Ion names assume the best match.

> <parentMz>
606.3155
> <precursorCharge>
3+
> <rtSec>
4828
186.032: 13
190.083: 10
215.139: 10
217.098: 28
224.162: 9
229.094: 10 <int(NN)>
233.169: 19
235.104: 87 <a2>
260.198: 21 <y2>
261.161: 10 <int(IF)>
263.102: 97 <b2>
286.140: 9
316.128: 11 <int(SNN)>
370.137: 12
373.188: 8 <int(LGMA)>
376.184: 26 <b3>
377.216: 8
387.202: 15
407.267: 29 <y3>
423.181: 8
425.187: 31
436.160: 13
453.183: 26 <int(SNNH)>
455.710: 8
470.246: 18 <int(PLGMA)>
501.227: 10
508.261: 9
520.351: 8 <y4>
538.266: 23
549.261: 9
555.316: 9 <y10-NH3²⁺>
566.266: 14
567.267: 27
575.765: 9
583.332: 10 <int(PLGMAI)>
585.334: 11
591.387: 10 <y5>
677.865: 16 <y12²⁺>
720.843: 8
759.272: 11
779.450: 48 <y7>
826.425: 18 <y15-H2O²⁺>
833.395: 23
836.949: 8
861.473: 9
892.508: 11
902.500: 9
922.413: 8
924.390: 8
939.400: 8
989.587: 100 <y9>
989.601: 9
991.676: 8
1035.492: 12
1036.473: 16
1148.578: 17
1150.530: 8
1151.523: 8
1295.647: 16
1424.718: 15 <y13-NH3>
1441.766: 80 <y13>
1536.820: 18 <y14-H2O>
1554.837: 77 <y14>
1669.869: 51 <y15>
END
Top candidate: FDLSNNHPLGMAIFLK
Match confidence: 0.99
Molecular formula: C84H129N21O22S | Intensity explained: 61% | Protein match: Fatty acid synthase (Fasn, P12785) | Protein positions: 1766-1781 | Organism: Rattus norvegicus | Precursor neutral mass: 1815.925 Da

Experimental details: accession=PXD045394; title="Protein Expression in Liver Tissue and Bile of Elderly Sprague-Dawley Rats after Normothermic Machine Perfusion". Sample origin: Rattus norvegicus. Recorded for this sample: strain: Sprague-Dawley; material: liver tissue. The protease here was trypsin. The instrument used was impact II.